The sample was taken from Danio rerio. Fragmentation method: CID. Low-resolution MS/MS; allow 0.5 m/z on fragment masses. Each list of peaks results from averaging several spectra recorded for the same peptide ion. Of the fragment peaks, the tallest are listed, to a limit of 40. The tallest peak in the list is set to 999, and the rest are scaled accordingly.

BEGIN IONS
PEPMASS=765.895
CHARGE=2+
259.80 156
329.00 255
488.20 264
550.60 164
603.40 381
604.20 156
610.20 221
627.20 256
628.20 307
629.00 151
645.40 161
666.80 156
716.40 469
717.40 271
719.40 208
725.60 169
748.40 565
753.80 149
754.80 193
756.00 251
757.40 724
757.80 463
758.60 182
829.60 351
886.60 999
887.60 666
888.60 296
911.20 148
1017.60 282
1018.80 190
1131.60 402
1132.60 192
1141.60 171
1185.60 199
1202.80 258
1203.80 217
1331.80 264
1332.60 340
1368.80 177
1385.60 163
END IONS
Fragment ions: 488.20 is y4+; 603.40 is y5+ +D; 716.40 is y6+ +L; 829.60 is y7+ +L; 886.60 is y8+ +G; 1017.60 is y9+ +M; 1131.60 is y10+ +N; 1202.80 is y11+ +A; 1331.80 is y12+ +E; 666.80 is y12++; 329.00 is b3+ +AQE; 645.40 is b6+ +ANM; 1185.60 is y11-NH3+; 627.20 is b6-H2O+; 628.20 is b6-NH3+; 1141.60 is b11-NH3+; 757.80 is prec-NH3++; 717.40 is y6+ 13C; 887.60 is y8+ 13C; 1132.60 is y10+ 13C; 1203.80 is y11+ 13C
Best hit: AQEANMGLLDDLLK
Confidence in the match: very strong
Competing matches: none
Elemental formula: C65H111N17O23S | Intensity explained: 60%